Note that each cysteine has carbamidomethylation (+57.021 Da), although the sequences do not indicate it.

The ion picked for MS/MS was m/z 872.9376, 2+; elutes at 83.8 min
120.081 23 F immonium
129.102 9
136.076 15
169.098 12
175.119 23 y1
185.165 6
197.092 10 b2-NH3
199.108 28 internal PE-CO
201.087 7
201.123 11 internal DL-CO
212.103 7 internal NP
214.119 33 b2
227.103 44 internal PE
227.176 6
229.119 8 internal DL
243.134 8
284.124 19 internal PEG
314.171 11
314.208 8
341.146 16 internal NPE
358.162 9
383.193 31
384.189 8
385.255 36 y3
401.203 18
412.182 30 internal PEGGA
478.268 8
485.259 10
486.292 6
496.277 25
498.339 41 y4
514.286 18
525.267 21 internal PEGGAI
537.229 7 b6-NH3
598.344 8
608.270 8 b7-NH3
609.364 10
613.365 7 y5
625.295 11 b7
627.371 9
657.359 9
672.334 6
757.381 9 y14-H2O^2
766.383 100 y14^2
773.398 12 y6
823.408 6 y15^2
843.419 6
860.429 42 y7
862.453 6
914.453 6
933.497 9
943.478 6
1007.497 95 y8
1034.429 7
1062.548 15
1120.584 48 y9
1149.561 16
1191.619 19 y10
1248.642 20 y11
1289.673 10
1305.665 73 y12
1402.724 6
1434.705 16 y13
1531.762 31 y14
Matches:
* VNPEGGAIFSCDLPLR (very high)
Modified residues: only the fixed ones
Chemical formula: C76H121N21O24S
Calculated mass: 1743.8614 Da
Share of listed intensity explained: 71%
Bonds covered: 14 of 15
Order not shown by the fragments: P14-L15

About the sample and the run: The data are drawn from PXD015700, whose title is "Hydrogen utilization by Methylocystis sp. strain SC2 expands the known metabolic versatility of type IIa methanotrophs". The biological source of the sample is Methylocystis hydrogenophila. Conditions of this sample: strain: SC2; material: cells. Enzyme used for proteolysis: trypsin. Spectra were acquired on Q Exactive.